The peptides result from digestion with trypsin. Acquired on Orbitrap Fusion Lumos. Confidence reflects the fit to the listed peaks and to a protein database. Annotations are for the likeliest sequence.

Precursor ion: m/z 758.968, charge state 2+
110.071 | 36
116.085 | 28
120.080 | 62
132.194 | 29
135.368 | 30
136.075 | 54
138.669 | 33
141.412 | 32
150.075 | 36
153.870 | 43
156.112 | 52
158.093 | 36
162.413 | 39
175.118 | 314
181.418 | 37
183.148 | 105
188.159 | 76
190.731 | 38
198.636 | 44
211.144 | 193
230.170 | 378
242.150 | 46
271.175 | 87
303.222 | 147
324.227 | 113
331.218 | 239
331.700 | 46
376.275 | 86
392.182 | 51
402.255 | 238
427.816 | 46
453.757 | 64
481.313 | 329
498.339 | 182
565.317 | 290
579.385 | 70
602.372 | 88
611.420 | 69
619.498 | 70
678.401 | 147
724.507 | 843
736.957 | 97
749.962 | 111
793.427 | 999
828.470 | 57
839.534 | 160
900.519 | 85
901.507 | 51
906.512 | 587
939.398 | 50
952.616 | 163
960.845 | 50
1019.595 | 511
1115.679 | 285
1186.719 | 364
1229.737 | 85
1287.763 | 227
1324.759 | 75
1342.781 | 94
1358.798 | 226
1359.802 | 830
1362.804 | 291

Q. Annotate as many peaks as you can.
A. 136.075: Imm-Y, 158.093: y1-NH3, 175.118: y1, 183.148: int. LP-CO, 211.144: int. LP, 230.170: intact tag, 271.175: y2-NH3, 303.222: a1, 324.227: int. LLP, 331.218: b1, 392.182: int. YLD, 402.255: b2, 481.313: y4-NH3, 498.339: y4, 565.317: b3, 611.420: y5, 678.401: b4, 724.507: y6, 749.962: precursor-H2O 2+, 793.427: b5, 839.534: y7, 906.512: b6, 952.616: y8, 1019.595: b7, 1115.679: y9, 1186.719: y10, 1229.737: b9

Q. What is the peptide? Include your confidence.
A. (tmt)-TAYLDLLPLIR
Probability correct: 0.99

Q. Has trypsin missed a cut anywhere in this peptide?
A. There are none.